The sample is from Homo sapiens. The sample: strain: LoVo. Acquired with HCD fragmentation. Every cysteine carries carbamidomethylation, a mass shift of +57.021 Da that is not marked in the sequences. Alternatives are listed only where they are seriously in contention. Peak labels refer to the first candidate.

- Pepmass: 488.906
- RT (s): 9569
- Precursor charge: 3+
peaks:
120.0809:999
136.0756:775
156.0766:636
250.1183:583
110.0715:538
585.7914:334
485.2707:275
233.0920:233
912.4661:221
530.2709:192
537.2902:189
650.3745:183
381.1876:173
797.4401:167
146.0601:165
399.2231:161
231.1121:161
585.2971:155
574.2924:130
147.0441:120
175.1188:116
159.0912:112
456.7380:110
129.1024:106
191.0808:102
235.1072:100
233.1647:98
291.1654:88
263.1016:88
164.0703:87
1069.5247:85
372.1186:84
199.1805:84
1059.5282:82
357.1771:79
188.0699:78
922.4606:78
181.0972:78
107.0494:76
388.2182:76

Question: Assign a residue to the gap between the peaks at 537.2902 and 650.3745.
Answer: That is a gap of 113.0843, so it matches leucine or isoleucine (L/I) (residue mass 113.0841).

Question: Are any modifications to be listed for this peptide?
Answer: No modification to report.

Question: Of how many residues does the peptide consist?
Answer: 11 residues in total.

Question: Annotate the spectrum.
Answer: y1 at 156.0766, y3 at 381.1876, y4 at 537.2902, y5 at 650.3745, y6 at 797.4401, y6++ at 399.2231, y7 at 912.4661, y7++ at 456.7380, y8 at 1059.5282, y8++ at 530.2709, y9-H2O++ at 585.2971, y9-NH3++ at 585.7914, a2 at 250.1183, internal-FD-CO at 235.1072, internal-FD at 263.1016, H immonium at 110.0715, F immonium at 120.0809, Y immonium at 136.0756

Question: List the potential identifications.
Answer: {"NYQFDFLRPQH": "99%"}

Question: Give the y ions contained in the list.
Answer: y1, y3, y4, y5, y6, y7 and y8.

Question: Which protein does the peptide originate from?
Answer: Splicing factor 3A subunit 1 (SF3A1, Q15459), residues 192 to 202.

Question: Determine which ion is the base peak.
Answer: That's F immonium at m/z 120.0809, in other words the immonium ion of phenylalanine.

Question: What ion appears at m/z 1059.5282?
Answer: m/z 1059.5282 is identified as y8, representing the last 8 residues (FDFLRPQH), charge 1+.